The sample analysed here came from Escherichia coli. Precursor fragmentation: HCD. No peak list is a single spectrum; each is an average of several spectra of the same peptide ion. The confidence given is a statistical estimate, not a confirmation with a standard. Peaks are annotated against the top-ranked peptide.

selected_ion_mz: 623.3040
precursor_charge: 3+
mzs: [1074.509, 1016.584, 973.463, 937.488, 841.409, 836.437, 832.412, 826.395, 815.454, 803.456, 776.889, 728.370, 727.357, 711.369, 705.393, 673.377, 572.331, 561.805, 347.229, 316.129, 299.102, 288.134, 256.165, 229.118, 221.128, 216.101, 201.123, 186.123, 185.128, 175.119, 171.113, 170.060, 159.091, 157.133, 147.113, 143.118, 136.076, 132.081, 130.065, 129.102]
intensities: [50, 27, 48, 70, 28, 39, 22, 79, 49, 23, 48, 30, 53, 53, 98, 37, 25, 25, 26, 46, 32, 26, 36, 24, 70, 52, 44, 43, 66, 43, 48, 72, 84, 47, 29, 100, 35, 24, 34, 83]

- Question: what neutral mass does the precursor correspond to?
  Taking the proton mass 1.00728 off the m/z and then multiplying by 3 gives 1866.890 Da.

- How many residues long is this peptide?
  The peptide has 15 residues.

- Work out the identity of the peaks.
  y1 = 175.119; y4 = 572.331; y5 = 673.377; y6 = 836.437; y7 = 937.488; y9^2+ = 561.805; y12^2+ = 727.357; y13^2+ = 776.889; y14^2+ = 841.409; b2 = 316.129; y14-H2O^2+ = 832.412; a2 = 288.134; imm(Y) = 136.076; imm(W) = 159.091

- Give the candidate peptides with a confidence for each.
  WEVSEDGKTYTFHLR (firm)